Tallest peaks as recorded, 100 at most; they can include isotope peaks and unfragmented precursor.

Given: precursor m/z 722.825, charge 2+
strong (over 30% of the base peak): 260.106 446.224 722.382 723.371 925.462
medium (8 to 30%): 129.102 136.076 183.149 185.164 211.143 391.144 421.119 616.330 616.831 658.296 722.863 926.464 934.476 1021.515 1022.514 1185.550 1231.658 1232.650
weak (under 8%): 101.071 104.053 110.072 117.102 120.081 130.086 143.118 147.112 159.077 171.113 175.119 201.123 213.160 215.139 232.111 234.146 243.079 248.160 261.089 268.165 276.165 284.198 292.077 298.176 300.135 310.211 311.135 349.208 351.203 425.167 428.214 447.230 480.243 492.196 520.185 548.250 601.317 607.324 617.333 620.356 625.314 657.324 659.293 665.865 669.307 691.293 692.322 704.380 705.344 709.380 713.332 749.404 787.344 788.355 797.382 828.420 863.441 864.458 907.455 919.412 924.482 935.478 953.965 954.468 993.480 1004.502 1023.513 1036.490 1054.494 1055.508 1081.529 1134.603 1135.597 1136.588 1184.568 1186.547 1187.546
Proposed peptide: VC[+57.0215]MEPGIPDPN[+0.9840]SK
ID confidence: 0.98
Next best: n/a
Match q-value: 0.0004 | Observed mass: 1443.635 Da
Interpreted peaks: 104.053 immonium M, 129.102 y1-H2O+, 130.086 y1-NH3+, 147.112 y1+, 232.111 a2+, 234.146 y2+, 260.106 b2+, 268.165 int. PGI, 391.144 b3+, 421.119 int. C[+57.0215]ME, 425.167 int. PDPN[+0.9840], 428.214 y4-H2O+, 446.224 y4+, 447.230 y4+ M+1, 480.243 int. PGIPD, 492.196 a4+, 520.185 b4+, 658.296 y6+, 659.293 y6+ M+1, 787.344 b7+, 828.420 y8+, 907.455 y9-H2O+, 925.462 y9+, 926.464 y9+ M+1, 1036.490 y10-H2O+, 1054.494 y10+, 1185.550 y11+, 1186.547 y11+ M+1, 1187.546 y11+ M+2

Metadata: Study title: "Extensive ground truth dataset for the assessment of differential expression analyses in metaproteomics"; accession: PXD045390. Enzyme: trypsin. The instrument in this experiment was Orbitrap Exploris 480; ions were fragmented by HCD.